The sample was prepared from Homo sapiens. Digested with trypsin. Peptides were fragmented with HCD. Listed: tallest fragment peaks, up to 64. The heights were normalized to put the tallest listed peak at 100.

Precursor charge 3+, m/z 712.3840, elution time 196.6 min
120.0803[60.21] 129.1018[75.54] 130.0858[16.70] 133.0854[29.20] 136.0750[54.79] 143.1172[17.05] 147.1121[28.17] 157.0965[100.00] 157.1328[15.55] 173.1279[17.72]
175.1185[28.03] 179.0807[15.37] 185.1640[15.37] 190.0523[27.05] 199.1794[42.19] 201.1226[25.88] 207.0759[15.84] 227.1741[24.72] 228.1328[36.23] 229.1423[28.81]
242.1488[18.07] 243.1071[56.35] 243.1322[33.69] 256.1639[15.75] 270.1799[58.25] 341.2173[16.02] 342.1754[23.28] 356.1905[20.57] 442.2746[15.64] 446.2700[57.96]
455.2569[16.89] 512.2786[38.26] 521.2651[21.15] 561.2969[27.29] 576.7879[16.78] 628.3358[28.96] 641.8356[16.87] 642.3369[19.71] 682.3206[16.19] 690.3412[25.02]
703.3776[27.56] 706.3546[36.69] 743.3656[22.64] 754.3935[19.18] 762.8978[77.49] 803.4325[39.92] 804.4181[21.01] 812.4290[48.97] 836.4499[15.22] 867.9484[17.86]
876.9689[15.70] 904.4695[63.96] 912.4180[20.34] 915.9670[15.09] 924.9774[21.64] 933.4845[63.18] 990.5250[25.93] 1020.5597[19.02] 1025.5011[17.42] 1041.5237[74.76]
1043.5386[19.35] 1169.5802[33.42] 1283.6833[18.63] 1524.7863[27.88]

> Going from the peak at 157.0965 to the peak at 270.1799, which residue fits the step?
gap=113.0834; residue=leucine or isoleucine (L/I); residue mass=113.0841

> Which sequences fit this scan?
(+43.01)-LINQVLELQHTLEDLSAR (0.99)

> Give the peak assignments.
a1: 129.10
b1: 157.10
internal LS-28: 173.13
y1: 175.12
internal LS: 201.12
internal IN: 228.13
internal LQ: 242.15
internal NQ: 243.11
internal LE: 243.13
b2: 270.18
internal QVL: 341.22
internal NQV: 342.18
internal INQ: 356.19
y4: 446.27
internal INQV: 455.26
b4: 512.28
y9^2: 521.27
y5: 561.30
y10-17^2: 576.79
y11^2: 641.84
y11^2+i: 642.34
y6: 690.34
y12^2: 706.35
y13-17^2: 754.39
y13^2: 762.90
y7: 803.43
y14^2: 812.43
b7-17: 836.45
y15-17^2: 867.95
y8: 904.47
y16-17^2: 924.98
y16^2: 933.48
y9: 1041.52
y10: 1169.58
y13: 1524.79

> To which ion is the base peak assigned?
Assignment for m/z 157.0965: b1, i.e. the first residue (L), charge 1+.

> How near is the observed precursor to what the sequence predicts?
With a calculated m/z of 712.3867, the error comes to -3.8 ppm.

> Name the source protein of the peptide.
Short coiled-coil protein (SCOC, Q9UIL1), residues 100 to 117.